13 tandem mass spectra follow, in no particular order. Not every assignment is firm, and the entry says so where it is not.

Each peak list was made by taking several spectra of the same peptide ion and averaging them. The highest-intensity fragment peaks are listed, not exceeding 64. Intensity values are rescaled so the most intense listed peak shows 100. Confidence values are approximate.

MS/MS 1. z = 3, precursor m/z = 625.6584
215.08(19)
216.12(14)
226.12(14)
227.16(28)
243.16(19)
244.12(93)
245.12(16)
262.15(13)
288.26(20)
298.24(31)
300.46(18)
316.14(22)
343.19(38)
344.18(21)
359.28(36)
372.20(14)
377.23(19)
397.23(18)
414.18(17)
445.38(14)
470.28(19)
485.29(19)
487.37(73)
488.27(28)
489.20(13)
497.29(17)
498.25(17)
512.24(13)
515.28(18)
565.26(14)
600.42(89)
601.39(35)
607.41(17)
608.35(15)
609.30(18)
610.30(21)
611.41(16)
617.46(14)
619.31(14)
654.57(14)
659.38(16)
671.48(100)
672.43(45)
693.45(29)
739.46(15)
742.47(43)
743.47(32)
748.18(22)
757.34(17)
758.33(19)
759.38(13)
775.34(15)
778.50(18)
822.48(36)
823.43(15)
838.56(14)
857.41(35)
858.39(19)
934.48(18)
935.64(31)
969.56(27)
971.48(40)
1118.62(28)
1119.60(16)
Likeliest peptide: DQVATLEFNDAALQALR
Confidence: 0.99
Not ruled out: none found
Formula: C81H131N23O28 | Matched intensity: 52%
Ion assignments:
288.26  y2
359.28  y3
487.37  y4
600.42  y5
671.48  y6
742.47  y7
857.41  y8
971.48  y9
1118.62  y10
244.12  b2
343.19  b3
414.18  b4
515.28  b5
757.34  b7
470.28  y4-NH3
226.12  b2-H2O
397.23  b4-NH3
497.29  b5-H2O
488.27  y4 13C
601.39  y5 13C
672.43  y6 13C
858.39  y8 13C
1119.60  y10 13C

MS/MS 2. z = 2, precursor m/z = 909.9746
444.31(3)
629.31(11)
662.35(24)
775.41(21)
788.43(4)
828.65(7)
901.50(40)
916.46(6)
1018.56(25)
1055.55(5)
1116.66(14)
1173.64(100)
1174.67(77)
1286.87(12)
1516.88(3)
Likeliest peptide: MATDNIGVELLAATPFR
Confidence: 0.90
Not ruled out: none found
Formula: C80H131N21O25S | Matched intensity: 73%
Ion assignments:
662.35  y6
775.41  y7
1116.66  y10
1173.64  y11
1286.87  y12
629.31  b6-NH3
1174.67  y11 13C

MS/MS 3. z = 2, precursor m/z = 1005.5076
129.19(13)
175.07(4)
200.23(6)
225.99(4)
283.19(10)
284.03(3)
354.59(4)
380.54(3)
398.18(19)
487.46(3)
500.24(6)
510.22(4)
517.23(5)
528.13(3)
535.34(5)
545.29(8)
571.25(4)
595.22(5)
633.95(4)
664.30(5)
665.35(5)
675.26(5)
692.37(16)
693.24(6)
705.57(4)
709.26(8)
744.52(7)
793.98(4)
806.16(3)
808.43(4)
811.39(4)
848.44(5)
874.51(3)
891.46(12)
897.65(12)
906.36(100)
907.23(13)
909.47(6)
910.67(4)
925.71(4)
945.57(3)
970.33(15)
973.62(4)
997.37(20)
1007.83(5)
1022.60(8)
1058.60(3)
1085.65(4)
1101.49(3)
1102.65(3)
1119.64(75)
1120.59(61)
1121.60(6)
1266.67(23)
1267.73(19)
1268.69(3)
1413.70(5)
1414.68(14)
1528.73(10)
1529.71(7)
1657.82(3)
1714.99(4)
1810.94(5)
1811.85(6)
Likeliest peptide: AKPGQDFFPLTVNYQER
Confidence: 0.99
Not ruled out: none found
Formula: C92H136N24O27 | Matched intensity: 69%
Ion assignments:
175.07  y1
595.22  y4
709.26  y5
808.43  y6
909.47  y7
1022.60  y8
1119.64  y9
1266.67  y10
633.95  y10²⁺
1413.70  y11
1528.73  y12
1810.94  y15
906.36  y15²⁺
970.33  y16²⁺
200.23  b2
744.52  b7
891.46  b8
692.37  y5-NH3
1102.65  y9-NH3
848.44  y14-H2O²⁺
874.51  b8-NH3
997.37  p-NH3²⁺
693.24  y5-NH3 13C
910.67  y7 13C
1120.59  y9 13C
1267.73  y10 13C
1529.71  y12 13C
1811.85  y15 13C

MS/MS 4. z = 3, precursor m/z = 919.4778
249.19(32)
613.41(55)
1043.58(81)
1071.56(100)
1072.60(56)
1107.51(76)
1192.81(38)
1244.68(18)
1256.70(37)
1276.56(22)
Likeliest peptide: Q[-17.0265]AQVVM[+15.9949]HDQAPALIIAHSTVFEPVR
Confidence: 0.60
Not ruled out: none found
Ion assignments:
1071.56  y9
1107.51  b10
1072.60  y9 13C

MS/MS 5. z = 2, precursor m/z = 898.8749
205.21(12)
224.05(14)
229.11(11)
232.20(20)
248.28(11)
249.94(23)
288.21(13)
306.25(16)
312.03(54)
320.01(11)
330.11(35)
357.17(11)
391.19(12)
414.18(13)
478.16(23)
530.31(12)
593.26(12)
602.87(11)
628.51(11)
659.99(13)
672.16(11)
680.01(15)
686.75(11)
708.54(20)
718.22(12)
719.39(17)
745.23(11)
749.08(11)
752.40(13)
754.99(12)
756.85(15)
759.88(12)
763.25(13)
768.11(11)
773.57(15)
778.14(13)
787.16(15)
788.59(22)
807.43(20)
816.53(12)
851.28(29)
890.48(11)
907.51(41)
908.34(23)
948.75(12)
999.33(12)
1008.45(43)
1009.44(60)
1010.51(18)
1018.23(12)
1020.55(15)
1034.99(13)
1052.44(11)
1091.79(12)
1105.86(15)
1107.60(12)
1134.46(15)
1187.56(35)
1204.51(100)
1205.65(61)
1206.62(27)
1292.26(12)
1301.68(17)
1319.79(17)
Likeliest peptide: GM[+15.9949]GESN[+0.9840]PVTGNTC[+57.0215]DNVK
Confidence: 0.95
Not ruled out: none found
Formula: C69H113N21O31S2 | Matched intensity: 37%
Ion assignments:
907.51  y8
1008.45  y9
1107.60  y10
1204.51  y11
602.87  y11²⁺
1319.79  y12
205.21  b2
391.19  b4
478.16  b5
593.26  b6
229.11  y2-NH3
719.39  y6-NH3
1187.56  y11-NH3
1301.68  y12-H2O
672.16  b7-H2O
908.34  y8 13C
1205.65  y11 13C

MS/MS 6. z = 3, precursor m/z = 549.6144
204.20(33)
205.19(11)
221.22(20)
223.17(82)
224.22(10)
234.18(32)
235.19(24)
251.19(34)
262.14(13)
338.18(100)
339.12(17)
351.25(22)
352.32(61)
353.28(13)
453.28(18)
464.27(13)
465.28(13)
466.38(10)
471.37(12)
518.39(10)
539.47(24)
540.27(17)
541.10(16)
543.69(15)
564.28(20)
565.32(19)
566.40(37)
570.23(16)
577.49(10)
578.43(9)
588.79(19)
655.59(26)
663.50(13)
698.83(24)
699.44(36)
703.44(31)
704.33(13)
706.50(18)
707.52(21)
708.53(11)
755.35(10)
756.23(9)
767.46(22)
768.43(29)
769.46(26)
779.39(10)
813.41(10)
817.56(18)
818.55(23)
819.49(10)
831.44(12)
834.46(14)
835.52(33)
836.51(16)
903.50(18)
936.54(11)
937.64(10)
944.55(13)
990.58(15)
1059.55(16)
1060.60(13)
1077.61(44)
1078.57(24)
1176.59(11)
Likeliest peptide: HIGYVSSSLHLDYR
Confidence: 0.99
Not ruled out: none found
Formula: C74H111N21O22 | Matched intensity: 47%
Ion assignments:
338.18  y2
453.28  y3
566.40  y4
703.44  y5
352.32  y5²⁺
903.50  y7
990.58  y8
1077.61  y9
539.47  y9²⁺
1176.59  y10
698.83  y12²⁺
251.19  b2
471.37  b4
831.44  b8
944.55  b9
655.59  b12²⁺
813.41  b8-H2O
223.17  a2
588.79  y10²⁺ or b11-H2O²⁺
543.69  p-H2O³⁺
704.33  y5 13C
1078.57  y9 13C

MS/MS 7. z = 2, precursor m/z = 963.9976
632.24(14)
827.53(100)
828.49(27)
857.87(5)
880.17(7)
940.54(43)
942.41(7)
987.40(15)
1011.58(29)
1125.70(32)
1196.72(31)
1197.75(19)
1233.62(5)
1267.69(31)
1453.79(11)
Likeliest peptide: GVDTTDAAANAIPAAQTLAR
Confidence: 0.90
Not ruled out: none found
Formula: C80H135N25O30 | Matched intensity: 86%
Ion assignments:
827.53  y8
940.54  y9
1011.58  y10
1125.70  y11
1196.72  y12
1267.69  y13
1453.79  y15
987.40  b11
632.24  a7
1197.75  y12 13C

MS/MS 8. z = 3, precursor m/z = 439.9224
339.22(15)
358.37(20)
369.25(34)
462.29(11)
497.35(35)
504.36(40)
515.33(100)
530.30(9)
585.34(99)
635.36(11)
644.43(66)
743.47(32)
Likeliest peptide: KVYLASAAPEIR
Confidence: 0.90
Not ruled out: none found
Formula: C60H100N16O17 | Matched intensity: 40%
Ion assignments:
585.34  y5
743.47  y7
504.36  b4
358.37  b7-H2O²⁺

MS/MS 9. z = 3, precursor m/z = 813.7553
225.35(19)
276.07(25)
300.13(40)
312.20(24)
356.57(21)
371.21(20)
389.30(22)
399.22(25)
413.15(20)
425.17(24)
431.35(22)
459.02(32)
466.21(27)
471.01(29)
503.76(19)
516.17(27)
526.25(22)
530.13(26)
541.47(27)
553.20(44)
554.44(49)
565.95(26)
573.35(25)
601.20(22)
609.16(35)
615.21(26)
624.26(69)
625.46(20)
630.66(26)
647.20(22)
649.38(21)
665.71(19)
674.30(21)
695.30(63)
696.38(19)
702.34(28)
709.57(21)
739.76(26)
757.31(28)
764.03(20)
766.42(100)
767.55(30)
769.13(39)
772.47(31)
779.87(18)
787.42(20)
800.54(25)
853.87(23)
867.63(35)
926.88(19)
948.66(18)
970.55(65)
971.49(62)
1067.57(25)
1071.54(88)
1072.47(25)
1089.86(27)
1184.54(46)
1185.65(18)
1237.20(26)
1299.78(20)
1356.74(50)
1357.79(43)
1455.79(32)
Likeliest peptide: DTTLVALGGGVVGDLTGFAAASYQR
Confidence: 0.99
Not ruled out: none found
Formula: C107H171N29O36 | Matched intensity: 47%
Ion assignments:
466.21  y3
553.20  y4
624.26  y5
695.30  y6
766.42  y7
970.55  y9
1071.54  y10
1184.54  y11
1299.78  y12
1356.74  y13
1455.79  y14
431.35  b4
530.13  b5
601.20  b6
764.03  b17²⁺
300.13  b3-H2O
413.15  b4-H2O
573.35  a6
800.54  a9
625.46  y5 13C
767.55  y7 13C
1072.47  y10 13C
1185.65  y11 13C
1357.79  y13 13C

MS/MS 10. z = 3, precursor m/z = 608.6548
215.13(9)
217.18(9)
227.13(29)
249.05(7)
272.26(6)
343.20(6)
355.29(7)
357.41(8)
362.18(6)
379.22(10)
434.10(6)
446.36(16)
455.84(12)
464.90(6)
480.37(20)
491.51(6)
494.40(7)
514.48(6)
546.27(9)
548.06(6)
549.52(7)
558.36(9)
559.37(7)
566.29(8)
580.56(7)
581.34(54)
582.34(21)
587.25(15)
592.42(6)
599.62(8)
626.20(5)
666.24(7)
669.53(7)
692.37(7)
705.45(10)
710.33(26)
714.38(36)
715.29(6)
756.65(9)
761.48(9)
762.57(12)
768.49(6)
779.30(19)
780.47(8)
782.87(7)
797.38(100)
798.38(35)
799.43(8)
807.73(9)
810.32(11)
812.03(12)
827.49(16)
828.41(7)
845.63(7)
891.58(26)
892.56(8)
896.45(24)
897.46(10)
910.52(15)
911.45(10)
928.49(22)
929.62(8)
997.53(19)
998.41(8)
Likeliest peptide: LKDAQSALTVSETTFGR
Confidence: 0.99
Not ruled out: none found
Formula: C78H130N22O28 | Matched intensity: 57%
Ion assignments:
379.22  y3
480.37  y4
581.34  y5
710.33  y6
797.38  y7
896.45  y8
997.53  y9
714.38  b7
827.49  b8
928.49  b9
464.90  b9²⁺
514.48  b10²⁺
362.18  y3-NH3
692.37  y6-H2O
782.87  y15-H2O²⁺
910.52  b9-H2O
455.84  b9-H2O²⁺
582.34  y5 13C
715.29  b7 13C
798.38  y7 13C
828.41  b8 13C
897.46  y8 13C
911.45  b9-H2O 13C
929.62  b9 13C
998.41  y9 13C

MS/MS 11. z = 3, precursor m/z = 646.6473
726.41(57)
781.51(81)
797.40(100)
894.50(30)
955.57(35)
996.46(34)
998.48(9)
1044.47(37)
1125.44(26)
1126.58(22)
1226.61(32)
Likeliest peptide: ALEEVGLTEAQAQEMYR
Confidence: 0.90
Not ruled out: none found
Formula: C82H132N22O30S | Matched intensity: 58%
Ion assignments:
726.41  y5
797.40  y6
996.46  y8
1125.44  y9
1226.61  y10
1126.58  y9 13C

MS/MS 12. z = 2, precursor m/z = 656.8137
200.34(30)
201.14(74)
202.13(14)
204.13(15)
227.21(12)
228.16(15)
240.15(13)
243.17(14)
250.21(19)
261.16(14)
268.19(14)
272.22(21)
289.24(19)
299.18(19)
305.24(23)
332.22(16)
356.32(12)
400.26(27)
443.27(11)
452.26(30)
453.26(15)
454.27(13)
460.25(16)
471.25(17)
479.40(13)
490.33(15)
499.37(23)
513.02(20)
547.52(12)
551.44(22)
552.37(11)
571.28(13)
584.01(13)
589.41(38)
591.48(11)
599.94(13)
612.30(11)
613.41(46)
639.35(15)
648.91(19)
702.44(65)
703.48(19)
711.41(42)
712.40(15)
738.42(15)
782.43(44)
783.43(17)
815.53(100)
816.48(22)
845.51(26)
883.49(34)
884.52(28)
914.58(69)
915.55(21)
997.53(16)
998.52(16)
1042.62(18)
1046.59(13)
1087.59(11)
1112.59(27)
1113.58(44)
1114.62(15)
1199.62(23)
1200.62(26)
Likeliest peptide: LSN[+0.9840]NTAC[+57.0215]VFTGK
Confidence: 0.75
Not ruled out: LSNN[+0.9840]TAC[+57.0215]VFTGK, probability 0.25
These differ only in where the modification sits.
Ion assignments under the best match:
204.13  y2
305.24  y3
452.26  y4
551.44  y5
711.41  y6
356.32  y6²⁺
782.43  y7
883.49  y8
997.53  y9
499.37  y9²⁺
1112.59  y10
1199.62  y11
201.14  b2
299.18  b3-NH3
712.40  y6 13C
783.43  y7 13C

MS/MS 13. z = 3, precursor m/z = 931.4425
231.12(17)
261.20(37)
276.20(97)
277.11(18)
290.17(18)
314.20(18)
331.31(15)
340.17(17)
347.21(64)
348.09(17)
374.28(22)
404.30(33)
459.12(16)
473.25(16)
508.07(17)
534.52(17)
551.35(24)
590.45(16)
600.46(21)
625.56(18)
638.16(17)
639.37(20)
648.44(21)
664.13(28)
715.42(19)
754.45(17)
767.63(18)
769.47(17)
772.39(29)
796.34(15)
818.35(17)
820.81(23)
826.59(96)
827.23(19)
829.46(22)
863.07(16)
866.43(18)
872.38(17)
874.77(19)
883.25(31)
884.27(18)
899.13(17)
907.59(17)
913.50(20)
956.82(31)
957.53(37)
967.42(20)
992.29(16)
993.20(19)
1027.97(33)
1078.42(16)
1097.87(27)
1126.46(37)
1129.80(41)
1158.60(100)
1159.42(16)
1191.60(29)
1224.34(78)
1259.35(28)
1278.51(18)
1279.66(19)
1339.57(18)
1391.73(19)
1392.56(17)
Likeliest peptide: GAFAMGGM[+15.9949]AAFIPSKDEEHNNQVLNK
Confidence: 0.55
Not ruled out: GAFAM[+15.9949]GGMAAFIPSKDEEHNNQVLNK, probability 0.40
These differ only in where the modification sits.
Ion assignments under the best match:
261.20  y2
374.28  y3
473.25  y4
715.42  y6
829.46  y7
1339.57  y11
826.59  y14²⁺
551.35  y14³⁺
883.25  y15²⁺
956.82  y16²⁺
638.16  y16³⁺
992.29  y17²⁺
1027.97  y18²⁺
1129.80  y20²⁺
1259.35  y23²⁺
276.20  b3
347.21  b4

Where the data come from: This one is from Escherichia coli. Fragmentation | HCD. Expect fragment mass errors of up to 0.5 m/z.